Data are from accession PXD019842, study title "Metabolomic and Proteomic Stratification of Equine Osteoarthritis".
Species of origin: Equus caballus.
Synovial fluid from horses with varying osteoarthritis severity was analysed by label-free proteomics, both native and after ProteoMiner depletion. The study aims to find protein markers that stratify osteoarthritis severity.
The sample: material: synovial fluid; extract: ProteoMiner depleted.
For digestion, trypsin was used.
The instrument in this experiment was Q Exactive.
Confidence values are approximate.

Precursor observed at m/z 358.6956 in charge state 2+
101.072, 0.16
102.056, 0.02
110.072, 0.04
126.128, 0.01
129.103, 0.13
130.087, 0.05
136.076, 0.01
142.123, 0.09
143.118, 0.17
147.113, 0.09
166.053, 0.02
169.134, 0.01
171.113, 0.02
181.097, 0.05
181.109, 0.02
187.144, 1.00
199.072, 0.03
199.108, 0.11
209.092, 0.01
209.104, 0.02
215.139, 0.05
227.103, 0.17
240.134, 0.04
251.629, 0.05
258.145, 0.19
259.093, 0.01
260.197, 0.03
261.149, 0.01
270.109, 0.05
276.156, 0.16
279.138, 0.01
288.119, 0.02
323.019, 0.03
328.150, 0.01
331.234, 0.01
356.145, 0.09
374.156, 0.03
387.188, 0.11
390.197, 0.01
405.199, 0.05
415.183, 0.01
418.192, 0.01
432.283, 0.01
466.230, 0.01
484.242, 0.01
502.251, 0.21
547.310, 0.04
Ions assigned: 405.199 y_4, 502.251 y_5 +P, 215.139 b_2 +TL, 171.113 y_2-H2O, 387.188 y_4-H2O, 484.242 y_5-H2O, 187.144 a_2, 270.109 int. SEA-H2O, 288.119 int. SEA, 102.056 imm E
Putative IDs:
#1 TLPSEAV | high, 90%
Modifications: none
Theoretical neutral mass: 715.3752 Da
Share of listed intensity explained: 44%
Cleavages seen: 2 of 6
Source protein: Histamine H2 receptor (HRH2, A0A9L0RFI2)